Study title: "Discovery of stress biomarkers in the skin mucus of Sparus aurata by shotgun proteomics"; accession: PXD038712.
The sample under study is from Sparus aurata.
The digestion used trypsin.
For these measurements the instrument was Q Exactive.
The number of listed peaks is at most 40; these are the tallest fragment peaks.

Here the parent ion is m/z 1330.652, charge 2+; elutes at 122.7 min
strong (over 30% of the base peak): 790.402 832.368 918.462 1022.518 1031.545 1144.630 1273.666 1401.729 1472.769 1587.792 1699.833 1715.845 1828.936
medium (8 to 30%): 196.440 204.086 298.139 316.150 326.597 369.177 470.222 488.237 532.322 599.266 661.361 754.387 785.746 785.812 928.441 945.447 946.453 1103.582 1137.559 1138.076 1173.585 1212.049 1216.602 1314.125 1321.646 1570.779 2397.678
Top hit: DLSATESQLQDAQELLQEETRQK
P(correct): 99%
Molecular formula: C109H182N32O45
Share of listed intensity explained: 78%
Backbone bonds with an ion: 17 of 22
From protein: Myosin-9 (MYH9, A0A671YDP7)
Protein positions: 1328-1350
Labelled peaks: y12 (1472.77), y7 (918.46), y8 (1031.55), y13 (1587.79), y15 (1828.94), y14 (1715.85), y6 (790.40), y17++ (1022.52), y9 (1144.63), y10 (1273.67), b8 (832.37), y11 (1401.73), y21++ (1216.60), y13-NH3 (1570.78), b4-H2O (369.18), b9 13C (946.45), y5 (661.36), prec-H2O++ (1321.65), b9 (945.45), b3-H2O (298.14), y4 (532.32), b3 (316.15), y19++ (1137.56), b5-H2O (470.22), b5 (488.24), b6-H2O (599.27)